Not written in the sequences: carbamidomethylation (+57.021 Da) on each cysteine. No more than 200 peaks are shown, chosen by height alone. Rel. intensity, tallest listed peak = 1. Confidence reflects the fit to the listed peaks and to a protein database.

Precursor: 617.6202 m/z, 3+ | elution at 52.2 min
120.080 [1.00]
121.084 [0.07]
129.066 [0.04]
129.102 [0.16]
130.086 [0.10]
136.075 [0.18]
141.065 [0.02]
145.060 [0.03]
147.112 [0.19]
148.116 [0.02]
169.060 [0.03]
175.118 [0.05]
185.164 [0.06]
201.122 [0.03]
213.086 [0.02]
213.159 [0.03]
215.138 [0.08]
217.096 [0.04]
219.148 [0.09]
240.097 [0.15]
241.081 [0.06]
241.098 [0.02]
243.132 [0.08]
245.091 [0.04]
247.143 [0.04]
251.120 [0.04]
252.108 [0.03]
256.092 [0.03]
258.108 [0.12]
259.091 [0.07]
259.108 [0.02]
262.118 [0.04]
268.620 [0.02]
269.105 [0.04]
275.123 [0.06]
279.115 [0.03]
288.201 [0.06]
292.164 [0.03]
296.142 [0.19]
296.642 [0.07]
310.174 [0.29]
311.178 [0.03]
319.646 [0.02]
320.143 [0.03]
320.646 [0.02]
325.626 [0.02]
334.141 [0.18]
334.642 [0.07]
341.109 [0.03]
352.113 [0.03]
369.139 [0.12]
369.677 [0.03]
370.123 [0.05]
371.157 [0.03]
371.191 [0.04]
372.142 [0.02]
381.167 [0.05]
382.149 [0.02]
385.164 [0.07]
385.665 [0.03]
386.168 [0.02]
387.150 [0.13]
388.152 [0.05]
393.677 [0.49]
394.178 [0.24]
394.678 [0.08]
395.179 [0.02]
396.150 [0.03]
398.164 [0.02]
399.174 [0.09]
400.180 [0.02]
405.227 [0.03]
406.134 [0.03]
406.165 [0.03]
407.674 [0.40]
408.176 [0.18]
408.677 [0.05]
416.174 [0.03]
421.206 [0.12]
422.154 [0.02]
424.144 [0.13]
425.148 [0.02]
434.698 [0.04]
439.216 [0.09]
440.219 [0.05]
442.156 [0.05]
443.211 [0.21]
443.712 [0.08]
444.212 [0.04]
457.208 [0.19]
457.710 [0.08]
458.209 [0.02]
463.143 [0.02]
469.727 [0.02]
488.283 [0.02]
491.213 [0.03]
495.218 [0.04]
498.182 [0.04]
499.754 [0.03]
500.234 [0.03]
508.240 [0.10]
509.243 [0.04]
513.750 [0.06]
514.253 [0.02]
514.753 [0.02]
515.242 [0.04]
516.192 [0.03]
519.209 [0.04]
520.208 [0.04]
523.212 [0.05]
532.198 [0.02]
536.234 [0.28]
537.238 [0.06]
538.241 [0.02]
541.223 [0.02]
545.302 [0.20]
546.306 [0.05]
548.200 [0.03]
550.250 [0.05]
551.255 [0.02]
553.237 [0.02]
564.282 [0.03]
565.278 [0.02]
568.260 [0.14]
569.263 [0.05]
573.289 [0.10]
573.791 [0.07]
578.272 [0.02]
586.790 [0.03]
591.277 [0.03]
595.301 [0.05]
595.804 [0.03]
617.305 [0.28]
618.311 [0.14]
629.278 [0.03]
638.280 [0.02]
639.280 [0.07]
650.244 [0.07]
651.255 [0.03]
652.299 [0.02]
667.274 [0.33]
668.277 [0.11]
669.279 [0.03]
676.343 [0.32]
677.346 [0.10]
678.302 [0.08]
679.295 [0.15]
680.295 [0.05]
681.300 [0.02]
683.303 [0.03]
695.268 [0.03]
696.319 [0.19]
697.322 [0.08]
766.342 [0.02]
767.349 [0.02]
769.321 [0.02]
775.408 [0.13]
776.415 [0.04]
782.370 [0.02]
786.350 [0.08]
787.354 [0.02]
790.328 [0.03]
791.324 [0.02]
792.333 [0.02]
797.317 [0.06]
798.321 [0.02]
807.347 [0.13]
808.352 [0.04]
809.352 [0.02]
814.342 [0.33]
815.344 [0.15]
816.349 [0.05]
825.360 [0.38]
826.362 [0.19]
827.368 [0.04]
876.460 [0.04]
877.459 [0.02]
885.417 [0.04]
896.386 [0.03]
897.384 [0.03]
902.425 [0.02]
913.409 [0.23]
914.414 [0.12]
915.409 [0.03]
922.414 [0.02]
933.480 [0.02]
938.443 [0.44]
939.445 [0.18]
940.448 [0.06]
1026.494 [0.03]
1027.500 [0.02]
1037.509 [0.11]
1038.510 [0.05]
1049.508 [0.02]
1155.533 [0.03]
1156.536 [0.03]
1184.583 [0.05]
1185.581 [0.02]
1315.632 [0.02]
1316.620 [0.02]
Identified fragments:
m/z 147.11: y1
m/z 310.17: y2
m/z 439.22: y3
m/z 568.26: y4
m/z 696.32: y5
m/z 825.36: y6
m/z 938.44: y7
m/z 469.73: y7^2
m/z 1037.51: y8
m/z 1184.58: y9
m/z 262.12: b2
m/z 399.17: b3
m/z 536.23: b4
m/z 268.62: b4^2
m/z 667.27: b5
m/z 334.14: b5^2
m/z 814.34: b6
m/z 407.67: b6^2
m/z 913.41: b7
m/z 457.21: b7^2
m/z 1026.49: b8
m/z 513.75: b8^2
m/z 1155.53: b9
m/z 578.27: b9^2
m/z 129.10: y1-18
m/z 130.09: y1-17
m/z 292.16: y2-18
m/z 421.21: y3-18
m/z 550.25: y4-18
m/z 678.30: y5-18
m/z 679.30: y5-17
m/z 807.35: y6-18
m/z 245.09: b2-17
m/z 381.17: b3-18
m/z 382.15: b3-17
m/z 519.21: b4-17
m/z 650.24: b5-17
m/z 325.63: b5-17^2
m/z 797.32: b6-17
m/z 896.39: b7-17
m/z 508.24: a4
m/z 639.28: a5
m/z 786.35: a6
m/z 885.42: a7
m/z 185.16: int(VL-28)
m/z 213.16: int(VL)
m/z 215.14: int(LE-28)
m/z 219.15: int(FV-28)
m/z 240.10: int(EQ-18)
m/z 241.08: int(EE-18)
m/z 243.13: int(LE)
m/z 247.14: int(FV)
m/z 251.12: int(MF-28)
m/z 252.11: int(NH)
m/z 258.11: int(EQ)
m/z 259.09: int(EE)
m/z 269.11: int(HM)
m/z 275.12: int(HH)
m/z 279.12: int(MF)
m/z 369.14: int(EQE-18)
m/z 371.19: int(LEQ)
m/z 387.15: int(EQE)
m/z 406.17: int(HHM)
m/z 416.17: int(HMF)
m/z 422.15: int(EEY)
m/z 500.23: int(LEQE)
m/z 515.24: int(HMFV)
m/z 516.19: int(EQEE)
m/z 520.21: int(NHHM)
m/z 120.08: imm(F)
m/z 136.08: imm(Y)
m/z 121.08: imm(F) M+1
m/z 148.12: y1 M+1
m/z 241.10: int(EQ-18) M+1
m/z 259.11: int(EQ) M+1
m/z 311.18: y2 M+1
m/z 334.64: b5^2 M+1
m/z 388.15: int(EQE) M+1
m/z 400.18: b3 M+1
m/z 408.18: b6^2 M+1
m/z 408.68: b6^2 M+2
m/z 440.22: y3 M+1
m/z 457.71: b7^2 M+1
m/z 458.21: b7^2 M+2
m/z 509.24: a4 M+1
m/z 514.25: b8^2 M+1
m/z 514.75: b8^2 M+2
m/z 537.24: b4 M+1
m/z 538.24: b4 M+2
m/z 551.26: y4-18 M+1
m/z 569.26: y4 M+1
m/z 668.28: b5 M+1
m/z 669.28: b5 M+2
m/z 680.30: y5-17 M+1
m/z 681.30: y5-17 M+2
m/z 697.32: y5 M+1
m/z 787.35: a6 M+1
m/z 798.32: b6-17 M+1
m/z 808.35: y6-18 M+1
m/z 809.35: y6-18 M+2
m/z 815.34: b6 M+1
m/z 816.35: b6 M+2
m/z 826.36: y6 M+1
m/z 827.37: y6 M+2
m/z 897.38: b7-17 M+1
m/z 914.41: b7 M+1
m/z 939.45: y7 M+1
m/z 940.45: y7 M+2
m/z 1027.50: b8 M+1
m/z 1038.51: y8 M+1
m/z 1156.54: b9 M+1
m/z 1185.58: y9 M+1
Putative peptide: FNHHMFVLEQEEYK
Assignment confidence: 99%
Also possible: none found
Chemical formula: C85H119N21O24S; Cleavages seen: 12 of 13; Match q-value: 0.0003; Neutral mass: 1849.839 Da; Specificity: one end was not made by the enzyme; Order taken from the database: F1-N2

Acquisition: The origin of the sample is Mus musculus. Sample conditions: strain: C57BL/6J; material: quadriceps muscle; extract: multiplexed kinase inhibitor bead enrichment. Cleaved with trypsin. Fragmentation by HCD; spectra measured on Q Exactive HF.